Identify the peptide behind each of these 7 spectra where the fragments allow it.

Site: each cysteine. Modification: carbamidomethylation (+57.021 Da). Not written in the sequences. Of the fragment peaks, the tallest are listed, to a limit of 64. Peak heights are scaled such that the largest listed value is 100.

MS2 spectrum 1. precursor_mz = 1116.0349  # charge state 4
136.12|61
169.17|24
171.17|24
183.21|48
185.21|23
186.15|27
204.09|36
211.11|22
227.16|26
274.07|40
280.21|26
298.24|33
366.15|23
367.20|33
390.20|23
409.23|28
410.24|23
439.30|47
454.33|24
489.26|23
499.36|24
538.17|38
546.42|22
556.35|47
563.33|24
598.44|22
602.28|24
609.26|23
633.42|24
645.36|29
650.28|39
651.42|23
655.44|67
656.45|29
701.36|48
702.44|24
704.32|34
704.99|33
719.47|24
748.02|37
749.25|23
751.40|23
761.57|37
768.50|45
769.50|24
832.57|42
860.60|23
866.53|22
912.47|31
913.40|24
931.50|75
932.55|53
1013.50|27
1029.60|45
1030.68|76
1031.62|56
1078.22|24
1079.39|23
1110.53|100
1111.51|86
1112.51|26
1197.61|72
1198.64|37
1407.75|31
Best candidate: no peptide assigned

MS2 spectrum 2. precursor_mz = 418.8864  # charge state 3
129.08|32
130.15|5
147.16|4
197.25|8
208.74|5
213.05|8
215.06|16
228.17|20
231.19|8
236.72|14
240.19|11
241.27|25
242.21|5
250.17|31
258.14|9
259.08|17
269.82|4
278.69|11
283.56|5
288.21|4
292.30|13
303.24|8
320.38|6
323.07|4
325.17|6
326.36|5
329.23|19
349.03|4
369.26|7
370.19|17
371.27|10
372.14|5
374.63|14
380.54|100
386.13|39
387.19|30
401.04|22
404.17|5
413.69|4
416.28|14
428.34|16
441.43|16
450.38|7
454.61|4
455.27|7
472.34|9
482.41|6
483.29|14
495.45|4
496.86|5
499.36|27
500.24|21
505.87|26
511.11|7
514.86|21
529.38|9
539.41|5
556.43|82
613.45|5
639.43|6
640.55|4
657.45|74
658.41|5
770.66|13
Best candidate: KEEITGT(ph)LRK [0.95]
Molecular formula: C50H92N15O20P
Annotation:
129.08|32 <y(1)-H2O>
130.15|5 <unknown>
147.16|4 <y(1)>
197.25|8 <unknown>
208.74|5 <unknown>
213.05|8 <unknown>
215.06|16 <unknown>
228.17|20 <unknown>
231.19|8 <unknown>
236.72|14 <unknown>
240.19|11 <b(2)-H2O>
241.27|25 <unknown>
242.21|5 <unknown>
250.17|31 <y(4)-H3PO4++>
258.14|9 <b(2)>
259.08|17 <unknown>
269.82|4 <unknown>
278.69|11 <y(5)-H3PO4++>
283.56|5 <unknown>
288.21|4 <unknown>
292.30|13 <b(5)-H2O++>
303.24|8 <y(2)>
320.38|6 <unknown>
323.07|4 <unknown>
325.17|6 <unknown>
326.36|5 <unknown>
329.23|19 <unknown>
349.03|4 <unknown>
369.26|7 <unknown>
370.19|17 <unknown>
371.27|10 <unknown>
372.14|5 <unknown>
374.63|14 <unknown>
380.54|100 <unknown>
386.13|39 <precursor-H3PO4+++>
387.19|30 <unknown>
401.04|22 <unknown>
404.17|5 <unknown>
413.69|4 <unknown>
416.28|14 <y(3)>
428.34|16 <unknown>
441.43|16 <unknown>
450.38|7 <y(8)-H3PO4++>
454.61|4 <unknown>
455.27|7 <unknown>
472.34|9 <unknown>
482.41|6 <unknown>
483.29|14 <b(4)-NH3>
495.45|4 <unknown>
496.86|5 <unknown>
499.36|27 <y(4)-H3PO4 or y(8)++>
500.24|21 <unknown>
505.87|26 <b(9)-H3PO4++>
511.11|7 <unknown>
514.86|21 <y(9)-H3PO4++>
529.38|9 <unknown>
539.41|5 <unknown>
556.43|82 <unknown>
613.45|5 <unknown>
639.43|6 <unknown>
640.55|4 <unknown>
657.45|74 <unknown>
658.41|5 <unknown>
770.66|13 <unknown>

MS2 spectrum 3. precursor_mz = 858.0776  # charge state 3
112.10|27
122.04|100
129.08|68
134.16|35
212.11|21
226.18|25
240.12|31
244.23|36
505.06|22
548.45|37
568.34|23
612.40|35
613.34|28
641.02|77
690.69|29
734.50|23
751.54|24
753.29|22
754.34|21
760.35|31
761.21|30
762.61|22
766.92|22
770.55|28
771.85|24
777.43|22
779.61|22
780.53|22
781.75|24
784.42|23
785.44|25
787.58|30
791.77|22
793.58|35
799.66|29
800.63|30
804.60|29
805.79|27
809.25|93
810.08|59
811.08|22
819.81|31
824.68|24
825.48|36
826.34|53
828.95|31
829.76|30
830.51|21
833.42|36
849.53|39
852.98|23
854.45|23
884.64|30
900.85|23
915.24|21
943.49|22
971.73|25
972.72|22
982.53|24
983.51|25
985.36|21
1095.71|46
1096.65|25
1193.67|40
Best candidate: unidentified

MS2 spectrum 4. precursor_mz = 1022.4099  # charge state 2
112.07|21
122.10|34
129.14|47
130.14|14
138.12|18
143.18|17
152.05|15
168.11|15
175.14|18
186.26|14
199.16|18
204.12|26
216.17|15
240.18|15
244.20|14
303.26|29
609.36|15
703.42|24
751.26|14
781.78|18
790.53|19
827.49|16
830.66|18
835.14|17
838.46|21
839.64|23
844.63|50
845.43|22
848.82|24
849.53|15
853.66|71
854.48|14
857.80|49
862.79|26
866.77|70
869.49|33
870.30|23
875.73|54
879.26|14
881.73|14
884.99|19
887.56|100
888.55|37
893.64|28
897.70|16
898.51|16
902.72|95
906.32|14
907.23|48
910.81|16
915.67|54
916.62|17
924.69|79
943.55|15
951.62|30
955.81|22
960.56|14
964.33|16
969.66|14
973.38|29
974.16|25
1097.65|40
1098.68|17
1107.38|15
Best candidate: unknown

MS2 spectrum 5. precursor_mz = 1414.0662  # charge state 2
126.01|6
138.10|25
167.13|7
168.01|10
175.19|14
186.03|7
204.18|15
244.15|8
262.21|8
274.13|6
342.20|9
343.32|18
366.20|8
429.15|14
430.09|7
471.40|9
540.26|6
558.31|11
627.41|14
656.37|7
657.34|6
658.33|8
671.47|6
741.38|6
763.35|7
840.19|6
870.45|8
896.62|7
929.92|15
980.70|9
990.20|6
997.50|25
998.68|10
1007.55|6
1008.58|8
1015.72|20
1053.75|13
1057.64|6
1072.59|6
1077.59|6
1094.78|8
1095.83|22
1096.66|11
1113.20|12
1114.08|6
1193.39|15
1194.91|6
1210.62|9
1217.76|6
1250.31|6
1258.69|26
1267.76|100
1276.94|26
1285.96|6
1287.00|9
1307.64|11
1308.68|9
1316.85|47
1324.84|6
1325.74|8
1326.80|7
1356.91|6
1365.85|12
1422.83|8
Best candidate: KANDES(ph)NEHSDVIDS(ph)QELSKVS(ph)R [0.70] or KANDESNEHS(ph)DVIDS(ph)QELSKVS(ph)R [0.10] or KANDES(ph)NEHSDVIDS(ph)QELS(ph)KVSR [0.05]
The peaks do not settle the modification site.
Annotation (first sequence):
126.01|6 <unknown>
138.10|25 <unknown>
167.13|7 <unknown>
168.01|10 <unknown>
175.19|14 <y(1)>
186.03|7 <unknown>
204.18|15 <unknown>
244.15|8 <y(2)-H3PO4>
262.21|8 <unknown>
274.13|6 <unknown>
342.20|9 <y(2)>
343.32|18 <y(3)-H3PO4>
366.20|8 <unknown>
429.15|14 <b(4)>
430.09|7 <unknown>
471.40|9 <y(4)-H3PO4>
540.26|6 <b(5)-H2O>
558.31|11 <b(5) or y(5)-H3PO4>
627.41|14 <b(6)-H3PO4>
656.37|7 <y(5)>
657.34|6 <unknown>
658.33|8 <unknown>
671.47|6 <y(6)-H3PO4>
741.38|6 <b(7)-H3PO4>
763.35|7 <unknown>
840.19|6 <unknown>
870.45|8 <b(8)-H3PO4>
896.62|7 <unknown>
929.92|15 <unknown>
980.70|9 <unknown>
990.20|6 <unknown>
997.50|25 <unknown>
998.68|10 <unknown>
1007.55|6 <b(9)-H3PO4>
1008.58|8 <y(8)-H2O>
1015.72|20 <unknown>
1053.75|13 <unknown>
1057.64|6 <unknown>
1072.59|6 <unknown>
1077.59|6 <unknown>
1094.78|8 <unknown>
1095.83|22 <unknown>
1096.66|11 <unknown>
1113.20|12 <unknown>
1114.08|6 <unknown>
1193.39|15 <y(9)>
1194.91|6 <unknown>
1210.62|9 <y(10)-H3PO4>
1217.76|6 <unknown>
1250.31|6 <unknown>
1258.69|26 <unknown>
1267.76|100 <unknown>
1276.94|26 <unknown>
1285.96|6 <unknown>
1287.00|9 <unknown>
1307.64|11 <b(11)>
1308.68|9 <unknown>
1316.85|47 <unknown>
1324.84|6 <unknown>
1325.74|8 <unknown>
1326.80|7 <unknown>
1356.91|6 <unknown>
1365.85|12 <unknown>
1422.83|8 <y(12)-H3PO4>

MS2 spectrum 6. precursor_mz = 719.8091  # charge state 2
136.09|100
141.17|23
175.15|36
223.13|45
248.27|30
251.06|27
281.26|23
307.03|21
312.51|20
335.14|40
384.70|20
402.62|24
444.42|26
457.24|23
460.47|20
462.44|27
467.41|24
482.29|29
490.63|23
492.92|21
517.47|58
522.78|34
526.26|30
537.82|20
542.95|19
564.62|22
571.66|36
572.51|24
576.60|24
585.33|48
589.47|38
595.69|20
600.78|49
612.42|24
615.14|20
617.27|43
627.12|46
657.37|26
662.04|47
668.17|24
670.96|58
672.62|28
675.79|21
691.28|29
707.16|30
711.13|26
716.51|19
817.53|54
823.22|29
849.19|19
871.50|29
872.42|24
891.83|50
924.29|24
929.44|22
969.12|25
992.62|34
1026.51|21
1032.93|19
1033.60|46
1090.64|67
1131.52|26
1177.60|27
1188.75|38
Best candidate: YSGSEGS(ph)TQTLTK [0.55] or YSGSEGST(ph)QTLTK [0.15] or YSGSEGSTQT(ph)LTK [0.15] or YSGSEGSTQTLT(ph)K [0.10]
The peaks do not settle the modification site.
Annotation (first sequence):
136.09|100 <unknown>
141.17|23 <unknown>
175.15|36 <unknown>
223.13|45 <a(2)>
248.27|30 <y(2)>
251.06|27 <b(2)>
281.26|23 <unknown>
307.03|21 <unknown>
312.51|20 <unknown>
335.14|40 <unknown>
384.70|20 <unknown>
402.62|24 <unknown>
444.42|26 <y(4)-H2O>
457.24|23 <unknown>
460.47|20 <unknown>
462.44|27 <y(4)>
467.41|24 <unknown>
482.29|29 <unknown>
490.63|23 <unknown>
492.92|21 <unknown>
517.47|58 <y(10)-H3PO4++>
522.78|34 <y(9)++>
526.26|30 <unknown>
537.82|20 <unknown>
542.95|19 <unknown>
564.62|22 <unknown>
571.66|36 <unknown>
572.51|24 <unknown>
576.60|24 <unknown>
585.33|48 <unknown>
589.47|38 <y(12)-H3PO4++>
595.69|20 <unknown>
600.78|49 <unknown>
612.42|24 <unknown>
615.14|20 <unknown>
617.27|43 <unknown>
627.12|46 <unknown>
657.37|26 <unknown>
662.04|47 <unknown>
668.17|24 <unknown>
670.96|58 <precursor-H3PO4++>
672.62|28 <unknown>
675.79|21 <unknown>
691.28|29 <y(6)>
707.16|30 <unknown>
711.13|26 <precursor-H2O++>
716.51|19 <unknown>
817.53|54 <y(8)-H3PO4>
823.22|29 <unknown>
849.19|19 <b(8)>
871.50|29 <unknown>
872.42|24 <unknown>
891.83|50 <unknown>
924.29|24 <unknown>
929.44|22 <unknown>
969.12|25 <unknown>
992.62|34 <unknown>
1026.51|21 <y(9)-H2O>
1032.93|19 <unknown>
1033.60|46 <y(10)-H3PO4>
1090.64|67 <y(11)-H3PO4>
1131.52|26 <y(10)>
1177.60|27 <y(12)-H3PO4>
1188.75|38 <y(11)>

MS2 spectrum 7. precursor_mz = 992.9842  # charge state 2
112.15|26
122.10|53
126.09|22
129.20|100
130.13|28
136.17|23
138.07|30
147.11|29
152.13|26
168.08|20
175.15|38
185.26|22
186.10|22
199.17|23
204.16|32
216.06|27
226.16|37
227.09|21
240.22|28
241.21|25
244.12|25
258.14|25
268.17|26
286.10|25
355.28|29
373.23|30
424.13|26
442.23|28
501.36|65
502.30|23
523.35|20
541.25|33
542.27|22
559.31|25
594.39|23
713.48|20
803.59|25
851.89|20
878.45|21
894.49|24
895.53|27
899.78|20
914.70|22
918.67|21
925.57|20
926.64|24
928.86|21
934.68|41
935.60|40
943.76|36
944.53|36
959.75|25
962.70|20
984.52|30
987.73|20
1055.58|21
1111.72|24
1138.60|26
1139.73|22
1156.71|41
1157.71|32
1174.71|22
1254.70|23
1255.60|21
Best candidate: unidentified

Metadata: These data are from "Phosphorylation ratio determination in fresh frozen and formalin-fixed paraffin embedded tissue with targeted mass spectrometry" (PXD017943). Organism(s): Homo sapiens. Acquisition was done on Orbitrap Fusion Lumos. The fragment scans are low resolution (about ±0.5 m/z).